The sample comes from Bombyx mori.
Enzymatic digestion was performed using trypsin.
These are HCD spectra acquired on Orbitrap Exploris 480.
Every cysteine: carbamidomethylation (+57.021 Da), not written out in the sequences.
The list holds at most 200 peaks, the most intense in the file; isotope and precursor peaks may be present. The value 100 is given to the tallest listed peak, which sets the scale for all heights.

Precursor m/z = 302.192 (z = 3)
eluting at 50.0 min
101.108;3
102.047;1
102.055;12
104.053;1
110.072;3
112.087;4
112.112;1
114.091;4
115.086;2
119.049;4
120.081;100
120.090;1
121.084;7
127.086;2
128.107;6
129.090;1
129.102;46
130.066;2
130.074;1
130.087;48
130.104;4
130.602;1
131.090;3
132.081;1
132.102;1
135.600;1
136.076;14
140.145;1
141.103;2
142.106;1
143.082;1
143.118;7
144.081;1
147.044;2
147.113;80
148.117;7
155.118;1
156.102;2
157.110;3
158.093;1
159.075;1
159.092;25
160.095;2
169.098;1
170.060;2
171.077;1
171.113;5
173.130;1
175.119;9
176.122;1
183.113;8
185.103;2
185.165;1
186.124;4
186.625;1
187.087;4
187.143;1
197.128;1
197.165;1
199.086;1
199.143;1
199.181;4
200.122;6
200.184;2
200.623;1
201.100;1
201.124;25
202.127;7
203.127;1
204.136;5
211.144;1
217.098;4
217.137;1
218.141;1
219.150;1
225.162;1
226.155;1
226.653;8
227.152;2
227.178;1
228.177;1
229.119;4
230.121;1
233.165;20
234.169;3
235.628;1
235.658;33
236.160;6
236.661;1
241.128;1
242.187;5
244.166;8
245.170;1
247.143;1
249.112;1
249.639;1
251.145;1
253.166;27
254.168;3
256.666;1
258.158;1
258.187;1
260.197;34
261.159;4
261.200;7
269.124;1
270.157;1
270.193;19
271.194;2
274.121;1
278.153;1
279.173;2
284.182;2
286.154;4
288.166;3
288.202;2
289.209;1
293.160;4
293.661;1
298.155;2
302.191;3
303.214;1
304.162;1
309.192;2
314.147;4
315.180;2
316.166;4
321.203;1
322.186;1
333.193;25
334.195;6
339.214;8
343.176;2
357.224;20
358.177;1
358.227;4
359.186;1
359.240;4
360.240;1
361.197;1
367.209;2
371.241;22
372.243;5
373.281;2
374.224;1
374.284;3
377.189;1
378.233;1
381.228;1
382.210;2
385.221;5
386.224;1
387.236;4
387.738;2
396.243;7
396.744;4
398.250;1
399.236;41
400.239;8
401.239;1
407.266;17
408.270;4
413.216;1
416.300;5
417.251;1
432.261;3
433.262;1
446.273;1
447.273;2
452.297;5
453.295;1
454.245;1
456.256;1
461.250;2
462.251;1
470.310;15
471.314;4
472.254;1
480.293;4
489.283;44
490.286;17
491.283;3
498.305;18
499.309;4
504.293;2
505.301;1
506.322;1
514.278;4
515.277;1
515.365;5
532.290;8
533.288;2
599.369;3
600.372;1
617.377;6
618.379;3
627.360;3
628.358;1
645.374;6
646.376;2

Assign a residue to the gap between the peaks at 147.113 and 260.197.
For a gap of 113.084, the match is leucine or isoleucine (L/I), with residue mass 113.084.

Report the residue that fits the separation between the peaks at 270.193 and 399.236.
The gap is 129.043, which matches glutamate (E), residue mass 129.043.

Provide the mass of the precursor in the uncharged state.
First m/z − 1.00728, then × 3: 903.554 Da.

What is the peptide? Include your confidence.
1. LREVFLK - almost certain, 99%

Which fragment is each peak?
m/z 101.11: Imm-K
m/z 102.06: Imm-E
m/z 112.09: Imm-R-NH3
m/z 120.08: Imm-F
m/z 121.08: Imm-F iso1
m/z 127.09: b2-NH3++
m/z 129.10: y1-H2O
m/z 130.09: y1-NH3
m/z 130.60: y2++
m/z 131.09: y1-NH3 iso1
m/z 135.60: b2++
m/z 147.11: y1
m/z 148.12: y1 iso1
m/z 200.12: b3++
m/z 200.62: b3++ iso1
m/z 201.12: EV-CO internal
m/z 202.13: EV-CO internal iso1
m/z 204.14: y3++
m/z 219.15: VF-CO internal
m/z 229.12: EV internal
m/z 230.12: EV internal iso1
m/z 233.17: FL-CO internal
m/z 234.17: FL-CO internal iso1
m/z 242.19: y2-H2O
m/z 247.14: VF internal
m/z 253.17: b2-NH3
m/z 254.17: b2-NH3 iso1
m/z 258.16: RE-CO internal
m/z 260.20: y2
m/z 261.16: FL internal
m/z 261.20: y2 iso1
m/z 270.19: b2
m/z 271.19: b2 iso1
m/z 286.15: RE internal
m/z 302.19: parent+++
m/z 367.21: REV-H2O internal
m/z 371.24: a3
m/z 372.24: a3 iso1
m/z 381.23: b3-H2O
m/z 382.21: b3-NH3
m/z 385.22: REV internal
m/z 386.22: REV internal iso1
m/z 387.24: y6-H2O++
m/z 387.74: y6-H2O++ iso1
m/z 396.24: y6++
m/z 396.74: y6++ iso1
m/z 399.24: b3
m/z 400.24: b3 iso1
m/z 401.24: b3 iso2
m/z 407.27: y3
m/z 408.27: y3 iso1
m/z 470.31: a4
m/z 471.31: a4 iso1
m/z 480.29: b4-H2O
m/z 498.31: b4
m/z 499.31: b4 iso1
m/z 532.29: REVF internal
m/z 533.29: REVF internal iso1
m/z 617.38: a5
m/z 618.38: a5 iso1
m/z 627.36: b5-H2O
m/z 628.36: b5-H2O iso1
m/z 645.37: b5
m/z 646.38: b5 iso1

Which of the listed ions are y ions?
y1, y2, y3 and y6.

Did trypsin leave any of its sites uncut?
Uncut after R2; total 1.